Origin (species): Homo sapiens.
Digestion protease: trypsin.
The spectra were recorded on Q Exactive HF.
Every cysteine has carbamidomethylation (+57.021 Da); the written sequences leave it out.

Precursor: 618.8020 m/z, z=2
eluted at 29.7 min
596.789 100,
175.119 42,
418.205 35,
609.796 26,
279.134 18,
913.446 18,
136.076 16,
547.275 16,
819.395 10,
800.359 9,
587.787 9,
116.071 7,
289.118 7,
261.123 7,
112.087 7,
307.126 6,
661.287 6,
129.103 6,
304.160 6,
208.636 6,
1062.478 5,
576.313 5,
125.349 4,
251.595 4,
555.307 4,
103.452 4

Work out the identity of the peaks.
- 175.119: y(1) +R
- 304.160: y(2) +E
- 418.205: y(3) +N
- 661.287: y(5) +QD
- 547.275: y(8)++ +YIR
- 307.126: b(2) +(ac)-TY
- 576.313: b(4) +IR
- 819.395: b(6) +QD
- 1062.478: b(8) +NE
- 800.359: y(6)-NH3
- 913.446: y(7)-NH3
- 289.118: b(2)-H2O
- 116.071: a(1)
- 279.134: a(2)
- 609.796: precursor-H2O++
- 112.087: immonium R-NH3
- 136.076: immonium Y

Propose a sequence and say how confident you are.
(ac)-TYIRQDNER
How sure: 90%

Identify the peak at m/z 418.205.
Peak at m/z 418.205, assigned y(3): the last 3 residues (NER), charge 1+.

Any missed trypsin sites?
1 missed: after R4.